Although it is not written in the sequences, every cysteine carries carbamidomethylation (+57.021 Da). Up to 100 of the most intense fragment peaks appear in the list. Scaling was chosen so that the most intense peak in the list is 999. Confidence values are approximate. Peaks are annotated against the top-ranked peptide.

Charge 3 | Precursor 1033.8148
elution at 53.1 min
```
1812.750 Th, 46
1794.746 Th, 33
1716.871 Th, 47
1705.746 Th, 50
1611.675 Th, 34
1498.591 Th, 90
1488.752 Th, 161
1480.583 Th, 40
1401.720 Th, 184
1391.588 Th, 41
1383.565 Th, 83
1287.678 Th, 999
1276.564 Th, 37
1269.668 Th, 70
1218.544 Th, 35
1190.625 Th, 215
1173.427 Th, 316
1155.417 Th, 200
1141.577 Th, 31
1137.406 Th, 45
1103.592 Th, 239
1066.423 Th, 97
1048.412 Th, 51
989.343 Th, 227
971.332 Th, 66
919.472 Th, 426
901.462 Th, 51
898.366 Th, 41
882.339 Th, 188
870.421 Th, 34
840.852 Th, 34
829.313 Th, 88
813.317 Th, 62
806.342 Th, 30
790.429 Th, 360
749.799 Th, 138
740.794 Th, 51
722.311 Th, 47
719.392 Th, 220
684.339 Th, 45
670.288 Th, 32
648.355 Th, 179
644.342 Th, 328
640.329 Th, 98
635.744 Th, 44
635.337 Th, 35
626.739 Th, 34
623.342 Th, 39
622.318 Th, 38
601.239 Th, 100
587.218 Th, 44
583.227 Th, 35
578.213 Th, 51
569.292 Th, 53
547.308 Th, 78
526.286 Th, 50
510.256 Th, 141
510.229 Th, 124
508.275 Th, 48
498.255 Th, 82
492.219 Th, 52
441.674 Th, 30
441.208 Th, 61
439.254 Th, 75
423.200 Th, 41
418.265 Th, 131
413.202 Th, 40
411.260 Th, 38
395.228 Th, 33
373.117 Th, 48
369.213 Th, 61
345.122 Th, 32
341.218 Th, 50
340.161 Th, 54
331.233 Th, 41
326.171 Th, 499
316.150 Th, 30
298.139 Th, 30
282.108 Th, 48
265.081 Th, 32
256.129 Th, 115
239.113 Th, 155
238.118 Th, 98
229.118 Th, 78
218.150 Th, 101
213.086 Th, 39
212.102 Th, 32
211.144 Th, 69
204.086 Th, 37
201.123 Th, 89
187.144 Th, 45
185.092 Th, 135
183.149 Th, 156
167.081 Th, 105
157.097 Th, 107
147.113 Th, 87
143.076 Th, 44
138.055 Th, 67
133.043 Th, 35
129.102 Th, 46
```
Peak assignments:
ion	m/z
y1	147.113
y2	218.150
y3	331.233
y4	418.265
y5	547.308
y6	648.355
y7	719.392
y8	790.429
y9	919.472
y11	1103.592
y12	1190.625
y13	1287.678
y13 2+	644.342
y14	1401.720
y15	1488.752
y17	1716.871
b2	239.113
b3	340.161
b4	441.208
b5	601.239
b7	829.313
b8	989.343
b10	1173.427
b10 2+	587.218
b11 2+	635.744
b12	1383.565
b13	1498.591
b13 2+	749.799
b14	1611.675
b14 2+	806.342
b16	1812.750
y1-H2O	129.102
y2-NH3	201.123
y9-H2O	901.462
y13-H2O	1269.668
y13-H2O 2+	635.337
b4-H2O	423.200
b4-H2O 2+	212.102
b5-H2O	583.227
b8-H2O	971.332
b10-H2O	1155.417
b10-H2O 2+	578.213
b11-H2O 2+	626.739
b13-H2O	1480.583
b13-H2O 2+	740.794
b15-H2O 2+	840.852
b16-H2O	1794.746
b16-NH3 2+	898.366
int PS-CO	157.097
int PS-H2O	167.081
int PI-CO	183.149
int PS	185.092
int PI	211.144
int ID	229.118
int PSA-H2O	238.118
int PSA	256.129
int DLS-H2O	298.139
int DLS	316.150
int PID	326.171
int CPS	345.122
int PSAL	369.213
int DCP	373.117
int PSPI	395.228
int SPID	413.202
int PIDL	439.254
int PSALE	498.255
int PSPID	510.256
int PIDLS	526.286
int PSALEA	569.292
int PSPIDL	623.342
int PIDLSN	640.329
C(cam) immonium	133.043
Sequences that fit:
#1 THTTCP(ox)DCPSPIDLSNPSALEAATESLAK, probability 75%
Observed mass: 3098.423 Da

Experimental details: The sample was prepared from Mus musculus. For digestion, trypsin was used. Fragment ions were generated by HCD.